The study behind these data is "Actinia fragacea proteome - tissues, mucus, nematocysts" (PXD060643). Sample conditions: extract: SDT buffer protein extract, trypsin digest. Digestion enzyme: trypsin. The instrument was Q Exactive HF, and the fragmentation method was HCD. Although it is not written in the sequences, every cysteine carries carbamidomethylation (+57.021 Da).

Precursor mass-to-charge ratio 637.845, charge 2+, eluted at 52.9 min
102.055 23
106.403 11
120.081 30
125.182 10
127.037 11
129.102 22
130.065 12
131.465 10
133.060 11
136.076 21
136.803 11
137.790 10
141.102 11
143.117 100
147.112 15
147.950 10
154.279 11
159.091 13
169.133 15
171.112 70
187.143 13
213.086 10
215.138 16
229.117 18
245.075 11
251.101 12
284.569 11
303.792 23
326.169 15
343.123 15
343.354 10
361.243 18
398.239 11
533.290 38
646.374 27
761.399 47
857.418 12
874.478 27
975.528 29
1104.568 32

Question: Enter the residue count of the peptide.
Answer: A total of 12 residues.

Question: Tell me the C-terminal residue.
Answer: K (lysine).

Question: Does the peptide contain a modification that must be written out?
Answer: No reportable modification.

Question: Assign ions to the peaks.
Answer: 147.112: y1+ +K; 361.243: y3+ +LT; 533.290: y5+ +GD; 646.374: y6+ +I; 761.399: y7+ +D; 874.478: y8+ +L; 975.528: y9+ +T; 1104.568: y10+ +E; 171.112: b2+ +AV; 129.102: y1-H2O+; 143.117: a2+; 187.143: internal-TL-CO; 215.138: internal-TL; 229.117: internal-VE; 102.055: Imm-E

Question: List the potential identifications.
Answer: AVETLDIGDLTK
Posterior probability: 99%

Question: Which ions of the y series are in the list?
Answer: y1, y3, y5, y6, y7, y8, y9 and y10.

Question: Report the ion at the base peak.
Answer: m/z 143.117 is labelled a2+, which refers to the first 2 residues (AV), charge 1+, minus CO.

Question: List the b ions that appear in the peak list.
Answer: b2.

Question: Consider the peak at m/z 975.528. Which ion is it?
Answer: That peak, m/z 975.528, is y9+: the last 9 residues (TLDIGDLTK), charge 1+.